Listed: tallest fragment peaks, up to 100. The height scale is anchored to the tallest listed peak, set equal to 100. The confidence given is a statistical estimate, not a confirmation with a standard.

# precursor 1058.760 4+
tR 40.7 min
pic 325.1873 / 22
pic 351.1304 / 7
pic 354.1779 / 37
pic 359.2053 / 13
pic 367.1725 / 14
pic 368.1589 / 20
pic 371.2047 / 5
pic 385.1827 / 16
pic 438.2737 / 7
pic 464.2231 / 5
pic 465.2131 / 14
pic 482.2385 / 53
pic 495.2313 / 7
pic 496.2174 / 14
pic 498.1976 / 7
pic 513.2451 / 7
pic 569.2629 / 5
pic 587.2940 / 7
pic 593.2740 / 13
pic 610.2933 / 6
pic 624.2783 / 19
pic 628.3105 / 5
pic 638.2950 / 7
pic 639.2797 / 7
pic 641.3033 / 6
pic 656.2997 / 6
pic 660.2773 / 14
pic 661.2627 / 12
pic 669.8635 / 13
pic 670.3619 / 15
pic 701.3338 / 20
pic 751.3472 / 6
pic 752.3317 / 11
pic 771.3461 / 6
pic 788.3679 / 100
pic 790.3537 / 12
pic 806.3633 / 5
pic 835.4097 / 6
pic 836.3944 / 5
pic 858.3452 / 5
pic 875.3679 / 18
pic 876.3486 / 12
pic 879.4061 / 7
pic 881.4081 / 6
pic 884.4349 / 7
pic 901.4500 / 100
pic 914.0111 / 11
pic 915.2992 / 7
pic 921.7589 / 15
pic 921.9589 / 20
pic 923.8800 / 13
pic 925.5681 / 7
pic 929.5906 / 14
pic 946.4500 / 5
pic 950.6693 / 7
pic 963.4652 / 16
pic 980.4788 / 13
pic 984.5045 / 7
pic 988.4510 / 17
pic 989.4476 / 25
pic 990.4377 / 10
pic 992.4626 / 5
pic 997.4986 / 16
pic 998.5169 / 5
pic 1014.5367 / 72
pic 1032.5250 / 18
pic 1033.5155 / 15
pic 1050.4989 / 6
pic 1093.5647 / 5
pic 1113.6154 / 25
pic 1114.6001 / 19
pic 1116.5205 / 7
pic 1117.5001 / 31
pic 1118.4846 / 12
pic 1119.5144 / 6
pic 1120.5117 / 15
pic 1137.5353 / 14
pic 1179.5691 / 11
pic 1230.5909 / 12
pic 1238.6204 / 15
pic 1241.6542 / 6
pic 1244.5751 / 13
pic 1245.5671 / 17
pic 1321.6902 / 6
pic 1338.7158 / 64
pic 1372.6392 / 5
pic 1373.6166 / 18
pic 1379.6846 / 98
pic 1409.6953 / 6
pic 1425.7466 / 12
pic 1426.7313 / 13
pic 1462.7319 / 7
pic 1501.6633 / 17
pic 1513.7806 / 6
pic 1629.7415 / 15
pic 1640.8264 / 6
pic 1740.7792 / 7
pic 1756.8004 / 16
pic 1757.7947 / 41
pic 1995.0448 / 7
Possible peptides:
1. HGSTN(deam)YSQLQQQQQQPQQQPQQQSSPQVIISNNNSPR, probability 80%
Identified fragments: 325.1873 is int PQV; 354.1779 is int QQP; 359.2053 is y3; 385.1827 is int QQQ; 438.2737 is int PQVI; 482.2385 is int QQQP; 495.2313 is b9++; 498.1976 is b5; 513.2451 is int QQQQ; 587.2940 is y5; 656.2997 is int PQQQSS; 661.2627 is b6; 669.8635 is y12++; 670.3619 is y12++ M+1; 701.3338 is y6; 751.3472 is b13++; 771.3461 is y7-NH3; 788.3679 is y7; 806.3633 is b14-H2O++; 858.3452 is b8-H2O; 876.3486 is b8; 879.4061 is b15++; 884.4349 is y8-NH3; 901.4500 is y8; 989.4476 is b9; 997.4986 is y18++; 1014.5367 is y9; 1113.6154 is y10; 1117.5001 is b10; 1241.6542 is y11; 1245.5671 is b11; 1321.6902 is y12-NH3; 1338.7158 is y12; 1373.6166 is b12; 1425.7466 is y13; 1501.6633 is b13; 1629.7415 is b14; 1640.8264 is y15; 1740.7792 is b15-NH3; 1757.7947 is b15

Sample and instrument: The sample was sourced from Dictyostelium discoideum. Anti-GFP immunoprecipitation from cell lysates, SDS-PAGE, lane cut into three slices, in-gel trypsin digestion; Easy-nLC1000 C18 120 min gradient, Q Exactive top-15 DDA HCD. The sample was digested using trypsin. Instrument and fragmentation method: Q Exactive, HCD.